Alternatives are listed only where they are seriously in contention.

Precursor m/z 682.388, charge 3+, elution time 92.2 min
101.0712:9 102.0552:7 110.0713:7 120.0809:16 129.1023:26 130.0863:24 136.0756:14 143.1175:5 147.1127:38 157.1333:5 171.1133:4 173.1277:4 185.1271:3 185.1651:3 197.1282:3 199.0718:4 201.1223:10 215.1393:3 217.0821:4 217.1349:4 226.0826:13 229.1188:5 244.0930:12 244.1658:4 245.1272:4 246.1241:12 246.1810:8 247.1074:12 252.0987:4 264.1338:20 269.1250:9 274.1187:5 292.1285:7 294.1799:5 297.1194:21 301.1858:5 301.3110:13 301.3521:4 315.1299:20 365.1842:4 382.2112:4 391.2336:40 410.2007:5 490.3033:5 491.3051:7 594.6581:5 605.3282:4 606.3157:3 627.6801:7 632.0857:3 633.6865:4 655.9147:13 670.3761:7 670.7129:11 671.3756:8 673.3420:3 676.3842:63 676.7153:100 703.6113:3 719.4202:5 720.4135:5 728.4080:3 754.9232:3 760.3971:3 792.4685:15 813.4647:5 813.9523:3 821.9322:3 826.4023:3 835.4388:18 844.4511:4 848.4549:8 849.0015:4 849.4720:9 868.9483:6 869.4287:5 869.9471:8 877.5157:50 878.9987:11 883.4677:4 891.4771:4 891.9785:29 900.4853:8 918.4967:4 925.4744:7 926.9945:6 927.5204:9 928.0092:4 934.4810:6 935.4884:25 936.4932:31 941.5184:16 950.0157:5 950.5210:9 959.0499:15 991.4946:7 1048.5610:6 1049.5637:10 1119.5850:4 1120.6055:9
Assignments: 147.1127: y1+, 246.1810: y2+, 655.9147: y11++, 792.4685: y14++, 849.0015: y15++, 877.5157: y16++, 959.0499: y17++, 292.1285: b2+, 900.4853: b16++, 950.0157: b17++, 129.1023: y1-H2O+, 130.0863: y1-NH3+, 950.5210: y17-NH3++, 274.1187: b2-H2O+, 835.4388: b15-NH3++, 891.4771: b16-H2O++, 891.9785: b16-NH3++, 941.5184: b17-NH3++, 101.0712: a1+, 264.1338: a2+, 676.3842: precursor-H2O+++, 676.7153: precursor-NH3+++, 143.1175: int(GI-CO), 157.1333: int(LA-CO), 171.1133: int(GI), 185.1271: int(LA), 197.1282: int(IT-H2O), 215.1393: int(IT), 102.0552: E immonium, 136.0756: Y immonium
Best match: QYGITGDNVRRELLALVK - very likely, 90%
PTMs: none
Formula: C90H153N27O27
Matched intensity: 50%
Cleavages seen: 7 of 17
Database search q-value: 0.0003
Species: Mus musculus
Residues whose order the peaks leave open: T5-D7, N8-L16

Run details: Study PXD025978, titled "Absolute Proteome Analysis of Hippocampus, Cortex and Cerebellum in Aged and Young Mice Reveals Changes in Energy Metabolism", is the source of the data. organism=Mus musculus. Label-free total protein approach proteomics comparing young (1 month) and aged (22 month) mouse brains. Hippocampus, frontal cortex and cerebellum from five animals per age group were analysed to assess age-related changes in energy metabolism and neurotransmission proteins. Conditions of this sample: strain: C57BL/10J; extract: SDS lysate, MED FASP LysC and trypsin digest. The enzyme used for digestion was trypsin. Which instrument and fragmentation? Q Exactive HF and HCD.